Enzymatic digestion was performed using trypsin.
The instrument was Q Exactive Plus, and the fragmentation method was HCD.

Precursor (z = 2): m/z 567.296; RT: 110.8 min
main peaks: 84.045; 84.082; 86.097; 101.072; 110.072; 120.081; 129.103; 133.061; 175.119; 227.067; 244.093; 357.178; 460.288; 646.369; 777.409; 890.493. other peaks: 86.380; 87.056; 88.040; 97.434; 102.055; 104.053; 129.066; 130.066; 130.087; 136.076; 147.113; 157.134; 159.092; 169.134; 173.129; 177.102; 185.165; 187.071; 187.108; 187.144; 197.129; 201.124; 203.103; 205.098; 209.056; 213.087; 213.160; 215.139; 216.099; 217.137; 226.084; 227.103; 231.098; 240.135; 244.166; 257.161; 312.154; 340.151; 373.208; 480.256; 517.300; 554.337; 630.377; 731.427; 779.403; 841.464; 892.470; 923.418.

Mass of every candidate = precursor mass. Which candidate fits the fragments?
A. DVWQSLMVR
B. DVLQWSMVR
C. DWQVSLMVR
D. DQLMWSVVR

(D)
Matched b and y fragment ions: 1 for A, 1 for B, 1 for C and 7 for D.

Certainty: 99%
Fragment annotation:
84.045	immonium Q-NH3
86.097	immonium L/I
88.040	a1+
101.072	immonium Q
104.053	immonium M
159.092	immonium W
175.119	y1+
187.108	internal SV
216.099	a2+
226.084	b2-H2O+
227.067	b2-NH3+
244.093	b2+
257.161	y2-NH3+
340.151	b3-NH3+
357.178	b3+
460.288	y4+
646.369	y5+
777.409	y6+
890.493	y7+